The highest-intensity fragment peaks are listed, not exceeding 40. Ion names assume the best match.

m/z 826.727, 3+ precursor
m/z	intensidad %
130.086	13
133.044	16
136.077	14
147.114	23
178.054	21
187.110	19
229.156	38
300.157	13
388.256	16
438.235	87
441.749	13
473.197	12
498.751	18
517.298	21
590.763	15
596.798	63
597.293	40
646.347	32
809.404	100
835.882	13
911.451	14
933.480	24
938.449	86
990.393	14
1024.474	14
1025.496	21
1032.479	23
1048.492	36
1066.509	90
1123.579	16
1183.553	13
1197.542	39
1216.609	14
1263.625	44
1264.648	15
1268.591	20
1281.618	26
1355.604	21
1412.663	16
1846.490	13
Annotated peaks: 130.086 (y1-NH3) | 133.044 (immonium C(cam)) | 136.077 (immonium Y) | 147.114 (y1) | 187.110 (int. VS) | 300.157 (b3) | 388.256 (y3) | 517.298 (y4) | 590.763 (y9-NH3 2+) | 596.798 (b11-H2O 2+) | 597.293 (b11-NH3 2+) | 646.347 (y5) | 809.404 (y6) | 938.449 (y7) | 1024.474 (b9) | 1048.492 (y8-H2O) | 1066.509 (y8) | 1197.542 (y9) | 1263.625 (b12-H2O) | 1268.591 (y10) | 1281.618 (b12) | 1355.604 (y11) | 1412.663 (b13)
Peptide candidates:
* LGELIHNSC[Carbamidomethyl]VSAMQEYEEQLK (very high, 99%)
Molecular formula: C105H168N28O37S2; Monoisotopic mass: 2477.1567 Da; Source protein: Chromodomain-helicase-DNA-binding protein 2 (CHD2, O14647); Position in protein: 1173-1193; Observed mass: 2477.159 Da

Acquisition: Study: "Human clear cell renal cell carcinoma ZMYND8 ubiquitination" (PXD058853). Organism: Homo sapiens. 293T cells expressing HA- or Flag-tagged ZMYND8, ubiquitin and SPOP; anti-HA/anti-Flag agarose pull-down, SDS elution, trypsin digestion; EASY-nLC 1200 reversed-phase nanoLC, Orbitrap Exploris 480, HCD MS/MS, data-dependent acquisition. Sample details: strain: HEK293T; material: cell lysate immunoprecipitate; genotype: overexpression of tagged ZMYND8, ubiquitin and SPOP. The digestion used trypsin. Fragment m/z values are singly charged equivalents where a charge could be assigned, and as recorded otherwise.